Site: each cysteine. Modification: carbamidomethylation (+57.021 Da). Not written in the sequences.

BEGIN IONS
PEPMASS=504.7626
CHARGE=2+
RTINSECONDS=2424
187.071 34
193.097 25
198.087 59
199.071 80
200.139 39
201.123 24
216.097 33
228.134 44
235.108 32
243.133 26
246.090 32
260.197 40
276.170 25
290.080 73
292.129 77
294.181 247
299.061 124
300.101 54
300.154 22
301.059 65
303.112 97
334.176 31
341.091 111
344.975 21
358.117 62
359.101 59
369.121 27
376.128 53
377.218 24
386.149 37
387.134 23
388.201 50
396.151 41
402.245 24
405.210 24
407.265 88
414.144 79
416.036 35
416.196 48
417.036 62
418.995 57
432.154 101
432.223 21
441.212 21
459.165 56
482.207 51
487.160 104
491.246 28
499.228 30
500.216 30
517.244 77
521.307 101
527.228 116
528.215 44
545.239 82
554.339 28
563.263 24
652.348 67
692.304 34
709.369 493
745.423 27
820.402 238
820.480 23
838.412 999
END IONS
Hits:
#1 GIEGMNIFK	secure
PTMs: none | Elemental formula: C45H73N11O13S | Monoisotopic mass: 1007.5110 Da | Precursor error: -0.4 ppm | Share of listed intensity explained: 54% | Backbone bonds with an ion: 6 of 8 | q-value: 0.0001 | Source protein: Chitin synthase (CTHT_0051660, G0SDG1) | Position in protein: 469-477 | Order not fixed by the main ion series: G1-I2, F8-K9
Peak annotations:
187.071 EG internal
200.139 NI-CO internal
228.134 NI internal
243.133 IE internal
246.090 MN internal
276.170 y2-H2O
294.181 y2
300.154 b3
303.112 GMN internal
407.265 y3
416.196 GMNI internal
432.154 EGMN internal
521.307 y4
652.348 y5
709.369 y6
820.402 y7-H2O
838.412 y7

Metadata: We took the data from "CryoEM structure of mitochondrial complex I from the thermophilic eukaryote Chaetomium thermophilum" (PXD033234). The sample material stems from Thermochaetoides thermophila. Recorded for this sample: material: purified mitochondrial complex I. The sample was digested using trypsin. MS/MS on Orbitrap Fusion Lumos, fragmentation by HCD.